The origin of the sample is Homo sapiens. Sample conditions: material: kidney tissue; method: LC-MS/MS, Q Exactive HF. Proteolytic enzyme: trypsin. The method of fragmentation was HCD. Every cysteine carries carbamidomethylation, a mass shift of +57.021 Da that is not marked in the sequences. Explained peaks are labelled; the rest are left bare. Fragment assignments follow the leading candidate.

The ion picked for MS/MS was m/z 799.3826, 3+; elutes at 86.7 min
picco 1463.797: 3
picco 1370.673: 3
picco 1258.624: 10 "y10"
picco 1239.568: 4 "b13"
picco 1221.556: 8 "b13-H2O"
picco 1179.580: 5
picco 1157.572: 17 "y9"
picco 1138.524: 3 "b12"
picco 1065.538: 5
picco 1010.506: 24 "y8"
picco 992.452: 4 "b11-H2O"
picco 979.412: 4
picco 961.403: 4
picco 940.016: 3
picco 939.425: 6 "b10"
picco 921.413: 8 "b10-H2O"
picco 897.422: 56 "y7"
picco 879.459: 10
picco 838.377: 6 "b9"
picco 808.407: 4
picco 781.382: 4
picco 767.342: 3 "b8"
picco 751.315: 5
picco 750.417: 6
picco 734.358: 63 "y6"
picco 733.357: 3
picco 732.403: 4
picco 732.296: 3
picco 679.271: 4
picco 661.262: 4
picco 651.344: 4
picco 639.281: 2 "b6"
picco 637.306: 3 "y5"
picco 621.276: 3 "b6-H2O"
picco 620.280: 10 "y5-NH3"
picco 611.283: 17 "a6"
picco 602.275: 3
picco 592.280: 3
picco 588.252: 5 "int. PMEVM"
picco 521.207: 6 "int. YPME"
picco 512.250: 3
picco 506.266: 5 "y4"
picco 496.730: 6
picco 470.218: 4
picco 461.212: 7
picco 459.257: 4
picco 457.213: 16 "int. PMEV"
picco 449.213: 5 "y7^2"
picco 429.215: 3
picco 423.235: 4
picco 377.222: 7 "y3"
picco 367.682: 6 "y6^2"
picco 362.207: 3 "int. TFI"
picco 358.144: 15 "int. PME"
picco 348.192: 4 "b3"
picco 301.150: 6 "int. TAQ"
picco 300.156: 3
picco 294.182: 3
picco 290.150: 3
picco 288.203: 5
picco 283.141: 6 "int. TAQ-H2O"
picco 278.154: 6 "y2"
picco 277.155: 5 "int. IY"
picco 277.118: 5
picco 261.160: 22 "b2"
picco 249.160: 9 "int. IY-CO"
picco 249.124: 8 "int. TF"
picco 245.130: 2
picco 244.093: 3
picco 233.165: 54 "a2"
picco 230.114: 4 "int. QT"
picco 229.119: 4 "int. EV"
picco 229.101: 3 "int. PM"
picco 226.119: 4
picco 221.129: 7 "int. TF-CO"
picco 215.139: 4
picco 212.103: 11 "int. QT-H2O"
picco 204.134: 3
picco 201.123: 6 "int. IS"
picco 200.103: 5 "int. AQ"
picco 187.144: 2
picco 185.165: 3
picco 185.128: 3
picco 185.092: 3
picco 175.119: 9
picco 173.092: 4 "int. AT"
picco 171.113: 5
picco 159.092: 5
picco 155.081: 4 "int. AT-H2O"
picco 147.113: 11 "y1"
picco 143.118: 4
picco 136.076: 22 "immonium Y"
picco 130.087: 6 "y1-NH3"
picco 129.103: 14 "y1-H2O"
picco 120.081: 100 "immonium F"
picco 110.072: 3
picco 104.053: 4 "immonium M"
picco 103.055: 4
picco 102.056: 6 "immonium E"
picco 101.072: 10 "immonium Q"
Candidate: FISGSM[+15.9949]AGATAQTFIYPMEVMK
Confidence: 0.99
Modifications: oxidation on M6; Formula: C107H166N24O32S3; Bonds covered: 16 of 21; Protein match: Mitochondrial adenyl nucleotide antiporter SLC25A24 (SLC25A24, Q6NUK1); Organism: Homo sapiens; Order taken from the database: F1-I2, G4-M6, A7-G8, A11-Q12